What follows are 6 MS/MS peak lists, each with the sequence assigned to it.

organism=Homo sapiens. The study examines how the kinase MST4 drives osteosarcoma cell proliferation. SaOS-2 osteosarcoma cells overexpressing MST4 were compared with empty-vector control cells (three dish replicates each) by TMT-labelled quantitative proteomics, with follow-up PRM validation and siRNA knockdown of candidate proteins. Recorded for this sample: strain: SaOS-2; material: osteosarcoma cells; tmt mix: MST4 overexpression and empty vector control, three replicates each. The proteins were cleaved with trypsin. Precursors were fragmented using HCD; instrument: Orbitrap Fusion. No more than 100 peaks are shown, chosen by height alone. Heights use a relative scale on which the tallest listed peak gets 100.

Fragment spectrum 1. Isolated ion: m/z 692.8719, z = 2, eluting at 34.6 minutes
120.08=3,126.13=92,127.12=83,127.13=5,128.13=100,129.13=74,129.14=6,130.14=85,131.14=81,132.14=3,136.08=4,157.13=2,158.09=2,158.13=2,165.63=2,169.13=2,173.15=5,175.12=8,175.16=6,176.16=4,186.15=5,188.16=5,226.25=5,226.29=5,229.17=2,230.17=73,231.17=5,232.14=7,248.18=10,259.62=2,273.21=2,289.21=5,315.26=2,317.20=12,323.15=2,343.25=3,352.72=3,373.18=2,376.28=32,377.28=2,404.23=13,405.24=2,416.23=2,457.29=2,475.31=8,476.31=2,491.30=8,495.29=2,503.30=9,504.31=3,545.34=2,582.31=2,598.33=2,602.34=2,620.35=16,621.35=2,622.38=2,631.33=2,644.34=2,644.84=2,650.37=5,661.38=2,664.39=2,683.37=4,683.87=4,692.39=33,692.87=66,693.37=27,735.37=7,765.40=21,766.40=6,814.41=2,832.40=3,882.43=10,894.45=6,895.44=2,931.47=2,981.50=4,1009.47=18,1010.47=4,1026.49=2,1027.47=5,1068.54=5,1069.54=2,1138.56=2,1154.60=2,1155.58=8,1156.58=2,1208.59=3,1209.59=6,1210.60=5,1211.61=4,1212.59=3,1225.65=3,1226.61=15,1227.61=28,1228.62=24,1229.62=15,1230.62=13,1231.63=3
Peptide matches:
  [+229.1629]-SSVFDEDK[+229.1629], probability 0.99
Fragment assignments: imm. F = 120.08, reporter ion = 126.13, reporter ion = 127.12, reporter ion = 127.13, reporter ion = 128.13, reporter ion = 129.13, reporter ion = 129.14, reporter ion = 130.14, reporter ion = 131.14, reporter ion iso1 = 132.14, cleaved tag = 230.17, cleaved tag iso1 = 231.17, a1 = 289.21, b1 = 317.20, y1 = 376.28, y1 iso1 = 377.28, b2 = 404.23, b2 iso1 = 405.24, a3 = 475.31, a3 iso1 = 476.31, y2 = 491.30, b3 = 503.30, y3-H2O = 602.34, y3 = 620.35, y3 iso1 = 621.35, a4 = 622.38, b4 = 650.37, parent-H2O++ = 683.87, parent++ = 692.87, parent++ iso1 = 693.37, y4 = 735.37, b5 = 765.40, b5 iso1 = 766.40, y5 = 882.43, b6 = 894.45, b6 iso1 = 895.44, y6 = 981.50, b7 = 1009.47, b7 iso1 = 1010.47, y7 = 1068.54, y7 iso1 = 1069.54

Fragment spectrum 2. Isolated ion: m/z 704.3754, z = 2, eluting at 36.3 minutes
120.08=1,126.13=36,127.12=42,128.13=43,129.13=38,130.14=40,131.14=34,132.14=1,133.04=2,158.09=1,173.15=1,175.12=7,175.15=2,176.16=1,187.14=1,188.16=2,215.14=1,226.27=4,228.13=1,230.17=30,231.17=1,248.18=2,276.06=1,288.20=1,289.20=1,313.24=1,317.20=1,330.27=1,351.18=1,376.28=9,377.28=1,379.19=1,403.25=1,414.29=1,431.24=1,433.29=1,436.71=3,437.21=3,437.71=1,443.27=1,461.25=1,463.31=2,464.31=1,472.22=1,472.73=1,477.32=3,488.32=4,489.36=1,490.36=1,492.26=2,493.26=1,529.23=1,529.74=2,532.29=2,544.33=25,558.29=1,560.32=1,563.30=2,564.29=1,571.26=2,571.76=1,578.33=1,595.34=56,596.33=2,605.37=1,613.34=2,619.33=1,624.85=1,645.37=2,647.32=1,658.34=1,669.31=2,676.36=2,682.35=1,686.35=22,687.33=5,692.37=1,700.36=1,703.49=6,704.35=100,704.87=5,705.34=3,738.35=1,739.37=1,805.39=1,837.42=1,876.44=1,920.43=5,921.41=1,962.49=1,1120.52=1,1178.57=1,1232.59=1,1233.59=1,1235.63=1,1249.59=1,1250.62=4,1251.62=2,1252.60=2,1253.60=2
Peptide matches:
  [+229.1629]-SNTLC[+57.0215]DVTLR, probability 0.90
Fragment assignments: reporter ion = 126.13, reporter ion = 127.12, reporter ion = 128.13, reporter ion = 129.13, reporter ion = 130.14, reporter ion = 131.14, reporter ion iso1 = 132.14, imm. C(cam) = 133.04, y1-NH3 = 158.09, y1 = 175.12, cleaved tag = 230.17, cleaved tag iso1 = 231.17, y2 = 288.20, b1 = 317.20, a2 = 403.25, b2 = 431.24, y4 = 488.32, b3 = 532.29, b4 = 645.37, b6 = 920.43

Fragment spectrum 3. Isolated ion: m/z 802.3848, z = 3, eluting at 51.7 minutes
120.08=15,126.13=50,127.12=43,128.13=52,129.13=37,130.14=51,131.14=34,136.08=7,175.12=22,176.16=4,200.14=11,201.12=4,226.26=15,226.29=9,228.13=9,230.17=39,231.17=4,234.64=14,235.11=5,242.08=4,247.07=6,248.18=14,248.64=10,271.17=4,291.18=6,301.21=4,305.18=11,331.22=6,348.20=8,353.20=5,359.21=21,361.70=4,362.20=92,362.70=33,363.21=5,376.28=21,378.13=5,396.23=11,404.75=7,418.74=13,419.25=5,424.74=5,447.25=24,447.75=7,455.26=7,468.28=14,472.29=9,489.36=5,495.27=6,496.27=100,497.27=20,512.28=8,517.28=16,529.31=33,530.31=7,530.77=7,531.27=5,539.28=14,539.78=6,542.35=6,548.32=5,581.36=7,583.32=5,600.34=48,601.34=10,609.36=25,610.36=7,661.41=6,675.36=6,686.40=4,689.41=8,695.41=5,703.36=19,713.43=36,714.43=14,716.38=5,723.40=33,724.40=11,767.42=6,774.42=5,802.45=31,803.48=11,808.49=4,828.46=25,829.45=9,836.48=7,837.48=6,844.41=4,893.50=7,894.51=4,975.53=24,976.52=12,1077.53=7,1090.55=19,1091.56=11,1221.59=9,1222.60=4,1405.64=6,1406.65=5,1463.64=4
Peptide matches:
  [+229.1629]-EHINLGC[+57.0215]DM[+15.9949]DFDIAGPSIR, probability 0.99
Fragment assignments: imm. F = 120.08, reporter ion = 126.13, reporter ion = 127.12, reporter ion = 128.13, reporter ion = 129.13, reporter ion = 130.14, reporter ion = 131.14, y1 = 175.12, int. SI = 201.12, y4-NH3++ = 228.13, cleaved tag = 230.17, cleaved tag iso1 = 231.17, b2++ = 248.64, y2-NH3 = 271.17, b3++ = 305.18, a1 = 331.22, b4-H2O++ = 353.20, b1 = 359.21, b4++ = 362.20, b4++ iso1 = 362.70, b4++ iso2 = 363.21, int. DFD = 378.13, b5++ = 418.74, b5++ iso1 = 419.25, b6++ = 447.25, b6++ iso1 = 447.75, y4-NH3 = 455.26, a2 = 468.28, y4 = 472.29, b2 = 496.27, b2 iso1 = 497.27, y5-NH3 = 512.28, y5 = 529.31, y5 iso1 = 530.31, a3 = 581.36, y6-NH3 = 583.32, y6 = 600.34, y6 iso1 = 601.34, b3 = 609.36, b3 iso1 = 610.36, a4 = 695.41, y7 = 713.43, y7 iso1 = 714.43, b4 = 723.40, b4 iso1 = 724.40, a5 = 808.49, y8 = 828.46, b5 = 836.48, b5 iso1 = 837.48, b6 = 893.50, y9 = 975.53, y9 iso1 = 976.52, y10 = 1090.55

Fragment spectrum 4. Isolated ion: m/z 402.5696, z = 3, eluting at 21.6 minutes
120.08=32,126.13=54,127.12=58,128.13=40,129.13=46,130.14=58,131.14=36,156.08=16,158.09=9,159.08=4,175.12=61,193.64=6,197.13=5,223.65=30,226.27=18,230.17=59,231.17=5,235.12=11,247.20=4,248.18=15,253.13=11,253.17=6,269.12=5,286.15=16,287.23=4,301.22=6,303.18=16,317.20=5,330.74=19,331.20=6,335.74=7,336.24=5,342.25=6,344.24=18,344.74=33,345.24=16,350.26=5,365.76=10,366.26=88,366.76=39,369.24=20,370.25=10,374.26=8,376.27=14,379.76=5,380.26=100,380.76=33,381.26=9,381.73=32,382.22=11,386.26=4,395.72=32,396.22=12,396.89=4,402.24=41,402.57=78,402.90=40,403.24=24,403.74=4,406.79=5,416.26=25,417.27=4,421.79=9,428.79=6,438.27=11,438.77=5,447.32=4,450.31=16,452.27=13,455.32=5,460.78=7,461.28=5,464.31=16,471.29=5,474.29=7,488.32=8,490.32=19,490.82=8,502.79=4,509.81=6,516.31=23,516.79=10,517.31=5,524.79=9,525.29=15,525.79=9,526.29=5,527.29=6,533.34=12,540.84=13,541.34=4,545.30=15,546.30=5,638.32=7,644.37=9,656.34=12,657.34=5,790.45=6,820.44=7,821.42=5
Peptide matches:
  [+229.1629]-RFQELQR, probability 0.99
Fragment assignments: imm. F = 120.08, reporter ion = 126.13, reporter ion = 127.12, reporter ion = 128.13, reporter ion = 129.13, reporter ion = 130.14, reporter ion = 131.14, y1-NH3 = 158.09, y1 = 175.12, b1++ = 193.64, cleaved tag = 230.17, cleaved tag iso1 = 231.17, y2-NH3 = 286.15, y2 = 303.18, b3++ = 331.20, b4++ = 395.72, b4++ iso1 = 396.22, parent-NH3+++ = 396.89, parent+++ = 402.57, parent+++ iso1 = 402.90, parent+++ iso2 = 403.24, y3 = 416.26, y3 iso1 = 417.27, b5++ = 452.27, b2-NH3 = 516.31, y4-H2O = 527.29, b2 = 533.34, y4 = 545.30, b3-NH3 = 644.37, y5-NH3 = 656.34, y5-NH3 iso1 = 657.34, b4 = 790.45, y6 = 820.44

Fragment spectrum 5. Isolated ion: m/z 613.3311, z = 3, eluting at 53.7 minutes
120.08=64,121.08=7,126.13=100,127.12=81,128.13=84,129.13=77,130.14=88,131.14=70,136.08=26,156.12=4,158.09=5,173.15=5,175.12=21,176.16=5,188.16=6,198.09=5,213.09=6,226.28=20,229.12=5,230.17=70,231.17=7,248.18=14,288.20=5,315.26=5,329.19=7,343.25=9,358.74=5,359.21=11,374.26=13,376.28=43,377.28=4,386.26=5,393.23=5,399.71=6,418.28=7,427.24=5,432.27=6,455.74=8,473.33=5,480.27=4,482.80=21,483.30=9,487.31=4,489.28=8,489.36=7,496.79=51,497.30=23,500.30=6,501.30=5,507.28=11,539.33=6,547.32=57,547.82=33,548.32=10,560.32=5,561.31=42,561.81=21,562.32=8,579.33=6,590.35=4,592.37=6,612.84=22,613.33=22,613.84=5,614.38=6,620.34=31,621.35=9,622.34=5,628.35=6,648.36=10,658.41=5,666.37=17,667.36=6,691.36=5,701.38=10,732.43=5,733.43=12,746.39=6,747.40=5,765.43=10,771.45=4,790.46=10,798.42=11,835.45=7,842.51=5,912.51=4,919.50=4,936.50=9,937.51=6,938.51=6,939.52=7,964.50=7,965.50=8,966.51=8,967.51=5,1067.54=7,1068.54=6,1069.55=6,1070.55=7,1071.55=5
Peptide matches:
  [+229.1629]-YSVSVFQPPFQPGR, probability 0.99
Fragment assignments: imm. F = 120.08, imm. F iso1 = 121.08, reporter ion = 126.13, reporter ion = 127.12, reporter ion = 128.13, reporter ion = 129.13, reporter ion = 130.14, reporter ion = 131.14, imm. Y = 136.08, y1-NH3 = 158.09, y1 = 175.12, cleaved tag = 230.17, cleaved tag iso1 = 231.17, y3 = 329.19, b1 = 393.23, y7++ = 399.71, b2 = 480.27, b3 = 579.33, parent+++ = 613.33, b4-H2O = 648.36, b4 = 666.37, b4 iso1 = 667.36, y6 = 701.38, b5 = 765.43, y7 = 798.42, b6 = 912.51

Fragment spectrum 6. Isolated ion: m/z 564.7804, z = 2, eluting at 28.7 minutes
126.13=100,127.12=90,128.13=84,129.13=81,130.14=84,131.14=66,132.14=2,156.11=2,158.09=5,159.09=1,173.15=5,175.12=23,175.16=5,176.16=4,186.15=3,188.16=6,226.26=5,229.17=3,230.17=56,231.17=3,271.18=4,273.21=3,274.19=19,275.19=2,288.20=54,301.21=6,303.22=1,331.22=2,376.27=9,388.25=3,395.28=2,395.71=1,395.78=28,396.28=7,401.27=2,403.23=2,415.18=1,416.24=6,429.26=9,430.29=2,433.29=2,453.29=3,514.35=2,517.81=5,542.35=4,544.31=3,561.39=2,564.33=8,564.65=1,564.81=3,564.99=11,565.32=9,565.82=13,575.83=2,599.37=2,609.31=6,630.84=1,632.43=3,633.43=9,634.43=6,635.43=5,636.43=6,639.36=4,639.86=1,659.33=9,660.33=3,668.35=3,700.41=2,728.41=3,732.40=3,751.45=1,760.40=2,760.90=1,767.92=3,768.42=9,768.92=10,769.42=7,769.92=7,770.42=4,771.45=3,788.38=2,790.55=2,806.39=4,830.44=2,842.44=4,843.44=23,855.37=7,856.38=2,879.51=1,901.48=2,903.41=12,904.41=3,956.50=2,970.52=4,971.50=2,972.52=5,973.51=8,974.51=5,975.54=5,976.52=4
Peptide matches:
  [+229.1629]-TYDMDVR, probability 0.90
Fragment assignments: reporter ion = 126.13, reporter ion = 127.12, reporter ion = 128.13, reporter ion = 129.13, reporter ion = 130.14, reporter ion = 131.14, reporter ion iso1 = 132.14, y1-NH3 = 158.09, y1 = 175.12, cleaved tag = 230.17, cleaved tag iso1 = 231.17, y2 = 274.19, y2 iso1 = 275.19, a1 = 303.22, b1 = 331.22, b3 = 609.31, b5 = 855.37